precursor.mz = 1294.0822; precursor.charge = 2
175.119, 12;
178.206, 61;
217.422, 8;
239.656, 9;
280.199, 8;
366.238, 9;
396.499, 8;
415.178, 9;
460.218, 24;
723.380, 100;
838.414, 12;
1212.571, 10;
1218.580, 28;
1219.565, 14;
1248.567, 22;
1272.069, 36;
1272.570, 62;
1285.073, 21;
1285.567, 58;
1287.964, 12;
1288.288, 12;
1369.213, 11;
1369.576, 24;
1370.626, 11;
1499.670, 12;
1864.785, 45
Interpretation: TSRDTLAAC[Carbamidomethyl]LEGNC[Carbamidomethyl]AEDLGTNYR - low
Observed mass: 2586.150 Da
Fragment assignments:
175.119  y1
460.218  b4
723.380  y6
838.414  y7
1218.580  b11
1285.073  precursor-H2O 2+
1285.567  precursor-NH3 2+
1369.576  y12
1864.785  b17

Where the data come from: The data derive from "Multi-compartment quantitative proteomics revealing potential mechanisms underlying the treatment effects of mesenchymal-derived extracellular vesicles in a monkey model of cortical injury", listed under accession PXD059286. Origin (species): Macaca mulatta. High Select depletion of abundant plasma proteins, detergent-cocktail extraction, precipitation and on-pellet trypsin digestion (SEPOD); nano-LC on 65 cm CSH C18 column, 180 min gradient, Orbitrap Fusion Lumos DDA, 240k MS1, HCD MS2 in Orbitrap. The proteins underwent trypsin digestion. Fragmentation was carried out by HCD, with Orbitrap Fusion Lumos as the instrument.